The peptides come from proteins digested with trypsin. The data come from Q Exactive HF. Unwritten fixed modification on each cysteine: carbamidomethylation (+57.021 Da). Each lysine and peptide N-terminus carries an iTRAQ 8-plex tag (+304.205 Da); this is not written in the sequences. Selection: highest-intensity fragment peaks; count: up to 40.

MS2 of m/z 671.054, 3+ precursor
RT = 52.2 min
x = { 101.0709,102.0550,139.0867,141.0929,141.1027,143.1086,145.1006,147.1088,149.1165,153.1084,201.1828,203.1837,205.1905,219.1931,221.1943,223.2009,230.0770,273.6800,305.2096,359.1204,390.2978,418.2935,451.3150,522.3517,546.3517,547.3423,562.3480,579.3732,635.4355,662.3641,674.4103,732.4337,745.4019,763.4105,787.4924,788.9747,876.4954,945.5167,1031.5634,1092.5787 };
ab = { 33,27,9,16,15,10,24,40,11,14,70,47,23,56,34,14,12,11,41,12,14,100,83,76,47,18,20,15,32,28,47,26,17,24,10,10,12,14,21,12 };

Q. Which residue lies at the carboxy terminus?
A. It is lysine (K).

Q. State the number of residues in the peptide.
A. 12 residues in total.

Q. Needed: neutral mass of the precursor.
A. The value is 2010.140 Da, the product of (m/z − 1.00728) and 3.

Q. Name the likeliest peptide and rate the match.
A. LEDTLSELNIQK
Conf.: 99%

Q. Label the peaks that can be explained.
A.
ion	m/z
immonium Q	101.0709
immonium E	102.0550
whole tag	305.2096
a_1	390.2978
b_1	418.2935
y_1	451.3150
b_2	547.3423
y_2-NH3	562.3480
y_2	579.3732
b_3	662.3641
b_4-H2O	745.4019
b_4	763.4105
b_5	876.4954
b_6-H2O	945.5167
b_7	1092.5787

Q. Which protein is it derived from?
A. Serpin domain-containing protein (A0A452DKX4), residues 19 to 30 (not unique: other genes encoding it, 1).

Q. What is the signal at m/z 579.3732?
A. m/z: 579.3732 | Ion: y_2 | Description: the last 2 residues (QK), charge 1+

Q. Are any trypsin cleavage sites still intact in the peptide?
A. No.